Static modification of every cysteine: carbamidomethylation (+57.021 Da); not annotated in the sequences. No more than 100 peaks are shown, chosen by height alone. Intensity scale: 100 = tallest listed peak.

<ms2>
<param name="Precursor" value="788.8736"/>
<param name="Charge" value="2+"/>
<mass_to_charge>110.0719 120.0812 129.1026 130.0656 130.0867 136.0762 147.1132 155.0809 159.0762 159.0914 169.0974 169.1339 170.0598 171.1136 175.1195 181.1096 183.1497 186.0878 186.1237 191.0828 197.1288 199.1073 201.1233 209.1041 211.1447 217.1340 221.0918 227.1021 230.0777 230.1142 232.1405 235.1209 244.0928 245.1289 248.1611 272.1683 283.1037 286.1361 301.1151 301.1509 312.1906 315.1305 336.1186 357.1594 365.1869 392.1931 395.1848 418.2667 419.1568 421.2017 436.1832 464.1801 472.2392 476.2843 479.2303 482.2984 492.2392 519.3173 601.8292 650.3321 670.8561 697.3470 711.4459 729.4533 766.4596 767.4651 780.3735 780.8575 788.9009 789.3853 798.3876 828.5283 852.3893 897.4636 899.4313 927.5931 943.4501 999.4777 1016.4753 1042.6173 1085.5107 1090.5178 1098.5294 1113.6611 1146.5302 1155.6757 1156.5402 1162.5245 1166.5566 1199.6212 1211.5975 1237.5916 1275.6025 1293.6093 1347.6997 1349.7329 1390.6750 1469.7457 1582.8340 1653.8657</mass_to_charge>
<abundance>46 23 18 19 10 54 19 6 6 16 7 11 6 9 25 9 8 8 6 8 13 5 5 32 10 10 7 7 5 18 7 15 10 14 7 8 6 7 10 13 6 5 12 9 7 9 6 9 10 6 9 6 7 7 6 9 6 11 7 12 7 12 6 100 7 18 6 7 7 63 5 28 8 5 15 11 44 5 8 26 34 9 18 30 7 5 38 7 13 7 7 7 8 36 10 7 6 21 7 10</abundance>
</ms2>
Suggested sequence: WPHAWTTFANSMK - 99%
Mods: none
Elemental formula: C74H101N19O18S
Calculated mass: 1575.7293 Da
Bonds covered: 10 of 12
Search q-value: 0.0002
Protein: Aminopeptidase N (pepN5, A0ABY3Z653)
Measured neutral mass: 1575.733 Da
Residues whose order the peaks leave open: F8-A9, S11-M12
Fragment matches: 147.1132 -> y1, 365.1869 -> y3, 479.2303 -> y4, 697.3470 -> y6, 798.3876 -> y7, 899.4313 -> y8, 1085.5107 -> y9, 1156.5402 -> y10, 1293.6093 -> y11, 1390.6750 -> y12, 421.2017 -> b3, 492.2392 -> b4, 1098.5294 -> b9, 129.1026 -> y1-H2O, 130.0867 -> y1-NH3, 1275.6025 -> y11-H2O, 780.3735 -> prec-NH3²⁺, 395.1848 -> HAW internal, 110.0719 -> immonium H, 120.0812 -> immonium F, 159.0914 -> immonium W

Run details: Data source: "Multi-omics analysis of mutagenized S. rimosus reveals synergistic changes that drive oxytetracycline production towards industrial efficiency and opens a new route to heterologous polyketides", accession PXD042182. The biological material was derived from Streptomyces rimosus subsp. rimosus. Recorded for this sample: material: cells. Digestion: trypsin. The peptides were measured on Q Exactive HF. Processing: isotope clusters collapsed and converted to charge 1; other peaks left as measured.